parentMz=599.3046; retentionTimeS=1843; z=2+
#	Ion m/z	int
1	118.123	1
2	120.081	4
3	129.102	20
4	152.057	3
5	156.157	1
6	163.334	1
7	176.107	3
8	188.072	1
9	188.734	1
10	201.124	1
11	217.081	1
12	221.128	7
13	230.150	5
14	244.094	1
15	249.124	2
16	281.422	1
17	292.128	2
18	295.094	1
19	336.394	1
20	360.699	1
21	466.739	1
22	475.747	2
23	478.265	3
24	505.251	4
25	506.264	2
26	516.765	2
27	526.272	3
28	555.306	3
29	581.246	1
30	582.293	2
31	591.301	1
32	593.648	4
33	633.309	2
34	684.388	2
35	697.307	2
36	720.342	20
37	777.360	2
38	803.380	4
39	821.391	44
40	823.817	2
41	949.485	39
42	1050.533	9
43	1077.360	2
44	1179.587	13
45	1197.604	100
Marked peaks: y2 = 292.13; y4 = 505.25; y5 = 633.31; y6 = 720.34; y7 = 821.39; y8 = 949.49; y9 = 1050.53; b2 = 249.12; b4 = 478.27; y7-H2O = 803.38; y9-H2O^2+ = 516.77; a2 = 221.13; precursor = 1197.60; internal TK = 230.15; immonium F = 120.08
Best match: FTKTSQGRSW - 99%
Modifications: none
Elemental formula: C53H80N16O16
Calculated mass: 1196.5938 Da
Intensity explained: 75%
Cleavages seen: 7 of 9
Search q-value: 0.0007
Protein: E3 ubiquitin-protein ligase MYCBP2 (MYCBP2, O75592)
Position in protein: 1728-1737
Protein's organism: Homo sapiens
Neutral mass: 1196.595 Da
Order not fixed by the main ion series: G7-R8, S9-W10

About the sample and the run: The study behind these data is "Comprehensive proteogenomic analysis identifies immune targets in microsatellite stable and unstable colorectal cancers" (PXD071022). In terms of species, the sample is from Homo sapiens. HLA class I immunopeptidomics of primary colorectal tumours was combined with matched RNA-seq. The aim was to find tumour-associated and aberrantly expressed tumour-specific antigens, and to test whether microsatellite-stable tumours are antigen poor compared with microsatellite-unstable ones. Each tumour gave one immunoprecipitation, injected twice. Sample details: material: primary tumor tissue (large intestine); clinical group: colorectal adenocarcinoma; extract: HLA class I peptides (W6/32 immunoprecipitation). Take into account that no protease digestion was applied to these peptides. Measurements were performed with Orbitrap Ascend as the instrument.